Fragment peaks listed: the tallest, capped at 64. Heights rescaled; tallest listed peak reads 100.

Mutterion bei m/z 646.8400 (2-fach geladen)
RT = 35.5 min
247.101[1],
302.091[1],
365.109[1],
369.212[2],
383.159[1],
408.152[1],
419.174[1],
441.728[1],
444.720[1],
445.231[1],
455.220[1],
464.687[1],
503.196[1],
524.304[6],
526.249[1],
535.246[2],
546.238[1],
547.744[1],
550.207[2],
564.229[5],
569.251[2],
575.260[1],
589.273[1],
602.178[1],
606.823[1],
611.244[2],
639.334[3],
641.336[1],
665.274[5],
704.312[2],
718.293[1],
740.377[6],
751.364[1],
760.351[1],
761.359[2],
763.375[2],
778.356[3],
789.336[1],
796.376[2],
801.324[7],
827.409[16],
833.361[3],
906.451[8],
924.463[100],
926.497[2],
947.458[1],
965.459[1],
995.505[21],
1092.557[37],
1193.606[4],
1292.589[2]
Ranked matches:
1. VTPAPSTDYTLK - 99%
Modifications: none; Molecular formula: C58H93N13O20; Calculated mass: 1291.6660 Da; Error: -0.4 ppm; Explained intensity: 78%; Residues the ladder does not order: Y9-K12
Peak identities:
247.101[1] unknown,
302.091[1] unknown,
365.109[1] unknown,
369.212[2] b4,
383.159[1] unknown,
408.152[1] unknown,
419.174[1] unknown,
441.728[1] unknown,
444.720[1] unknown,
445.231[1] unknown,
455.220[1] unknown,
464.687[1] unknown,
503.196[1] unknown,
524.304[6] y4,
526.249[1] unknown,
535.246[2] unknown,
546.238[1] unknown,
547.744[1] unknown,
550.207[2] unknown,
564.229[5] internal PSTDY,
569.251[2] internal PAPSTD,
575.260[1] unknown,
589.273[1] unknown,
602.178[1] unknown,
606.823[1] unknown,
611.244[2] unknown,
639.334[3] y5,
641.336[1] unknown,
665.274[5] internal PSTDYT,
704.312[2] unknown,
718.293[1] unknown,
740.377[6] y6,
751.364[1] b8-H2O,
760.351[1] unknown,
761.359[2] unknown,
763.375[2] unknown,
778.356[3] unknown,
789.336[1] unknown,
796.376[2] unknown,
801.324[7] unknown,
827.409[16] y7,
833.361[3] unknown,
906.451[8] y8-H2O,
924.463[100] y8,
926.497[2] unknown,
947.458[1] unknown,
965.459[1] unknown,
995.505[21] y9,
1092.557[37] y10,
1193.606[4] y11,
1292.589[2] unknown

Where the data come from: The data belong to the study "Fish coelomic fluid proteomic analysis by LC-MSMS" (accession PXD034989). Digestion enzyme: trypsin. The data come from timsTOF Pro.